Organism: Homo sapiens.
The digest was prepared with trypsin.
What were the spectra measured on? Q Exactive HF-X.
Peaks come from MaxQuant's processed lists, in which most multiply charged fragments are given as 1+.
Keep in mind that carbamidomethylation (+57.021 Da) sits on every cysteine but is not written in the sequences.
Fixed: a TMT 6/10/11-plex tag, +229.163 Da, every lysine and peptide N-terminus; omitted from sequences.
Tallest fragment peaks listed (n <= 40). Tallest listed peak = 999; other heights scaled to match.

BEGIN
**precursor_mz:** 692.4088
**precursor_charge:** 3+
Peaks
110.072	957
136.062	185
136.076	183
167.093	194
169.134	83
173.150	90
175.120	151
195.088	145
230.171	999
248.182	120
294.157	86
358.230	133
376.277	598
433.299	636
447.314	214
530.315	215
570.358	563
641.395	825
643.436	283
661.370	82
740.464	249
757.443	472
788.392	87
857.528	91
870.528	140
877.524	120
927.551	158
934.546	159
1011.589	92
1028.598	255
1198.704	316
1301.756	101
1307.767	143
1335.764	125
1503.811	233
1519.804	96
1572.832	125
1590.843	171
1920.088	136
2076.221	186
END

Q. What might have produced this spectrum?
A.
1. QATINIGTIGHVAHGK: near certain

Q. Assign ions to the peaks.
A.
Imm-H 110.07
int. GH-CO 167.09
int. GH 195.09
cleaved tag 230.17
int. GHV 294.16
b1 358.23
y1 376.28
y2 433.30
b3 530.32
y3 570.36
y4 641.40
y5 740.46
b5 757.44
b6 870.53
y6 877.52
b7 927.55
y7 934.55
b8 1028.60
b10 1198.70
y11-NH3 1301.76
a11 1307.77
b11 1335.76

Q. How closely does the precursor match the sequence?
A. -0.4 ppm, based on a calculated m/z of 692.4090.

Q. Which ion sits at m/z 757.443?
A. At m/z 757.443: b5, corresponding to the first 5 residues (QATIN), charge 1+.

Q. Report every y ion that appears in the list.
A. y1, y2, y3, y4, y5, y6 and y7.